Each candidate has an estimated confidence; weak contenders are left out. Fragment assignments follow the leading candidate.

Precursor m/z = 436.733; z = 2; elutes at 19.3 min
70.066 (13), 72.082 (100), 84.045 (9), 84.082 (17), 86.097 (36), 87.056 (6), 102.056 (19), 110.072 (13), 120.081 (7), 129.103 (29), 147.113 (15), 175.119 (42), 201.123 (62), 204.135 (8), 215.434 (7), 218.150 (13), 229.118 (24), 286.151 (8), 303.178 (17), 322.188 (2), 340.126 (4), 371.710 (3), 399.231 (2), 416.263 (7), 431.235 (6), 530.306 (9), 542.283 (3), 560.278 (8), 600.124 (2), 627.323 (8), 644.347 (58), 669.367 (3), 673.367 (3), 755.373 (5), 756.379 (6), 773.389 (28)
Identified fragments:
175.12 → y_1 +R
303.18 → y_2 +Q
416.26 → y_3 +L
530.31 → y_4 +N
644.35 → y_5 +N
773.39 → y_6 +E
229.12 → b_2 +VE
286.15 → y_2-NH3
399.23 → y_3-NH3
627.32 → y_5-NH3
755.37 → y_6-H2O
201.12 → a_2
72.08 → imm V
84.05 → imm E-H2O
86.10 → imm L/I
87.06 → imm N
102.06 → imm E
Peptide call: VENNLQR
Certainty: almost certain, 99%
Modified residues: none; Chemical formula: C35H61N13O13; Share of listed intensity explained: 73%; Bonds covered: 6 of 6; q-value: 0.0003; Protein match: Kinetochore protein NDC80 homolog (Ndc80, Q9D0F1); Residues: 578-584; Organism: Mus musculus; Observed mass: 871.451 Da; Residues whose order the peaks leave open: none

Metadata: Sample from Mus musculus. Sample details: material: nuclear extract; extract: GFP-trap immunoprecipitate. Protease used: trypsin. Acquisition: HCD on Q Exactive HF-X.